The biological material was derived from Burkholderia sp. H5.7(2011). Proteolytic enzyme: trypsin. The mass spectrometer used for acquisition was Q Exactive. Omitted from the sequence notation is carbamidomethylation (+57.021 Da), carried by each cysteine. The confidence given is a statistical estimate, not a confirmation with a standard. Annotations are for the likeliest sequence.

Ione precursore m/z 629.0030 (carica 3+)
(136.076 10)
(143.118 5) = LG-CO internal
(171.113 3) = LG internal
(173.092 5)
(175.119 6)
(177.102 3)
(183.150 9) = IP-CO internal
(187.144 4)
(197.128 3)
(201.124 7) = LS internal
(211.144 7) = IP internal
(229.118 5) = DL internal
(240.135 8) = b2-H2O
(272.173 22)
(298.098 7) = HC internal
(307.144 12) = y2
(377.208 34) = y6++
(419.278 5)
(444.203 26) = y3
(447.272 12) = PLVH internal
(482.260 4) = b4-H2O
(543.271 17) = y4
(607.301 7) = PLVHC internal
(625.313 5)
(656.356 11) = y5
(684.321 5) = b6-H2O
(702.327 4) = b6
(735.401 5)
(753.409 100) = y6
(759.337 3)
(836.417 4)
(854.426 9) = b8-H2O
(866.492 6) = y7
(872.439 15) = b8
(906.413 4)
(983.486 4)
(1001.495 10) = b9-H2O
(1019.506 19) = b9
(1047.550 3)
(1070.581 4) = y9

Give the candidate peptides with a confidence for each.
EKELSDLGFIPLVHCK (99%)

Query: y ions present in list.
y2, y3, y4, y5, y6, y7 and y9.

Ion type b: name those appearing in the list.
b6, b8 and b9.

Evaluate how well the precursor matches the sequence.
m/z (calc) = 629.0011; error = +3.0 ppm.

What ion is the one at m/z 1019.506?
The ion b9 gives the peak at m/z 1019.506; it corresponds to the first 9 residues (EKELSDLGF), charge 1+.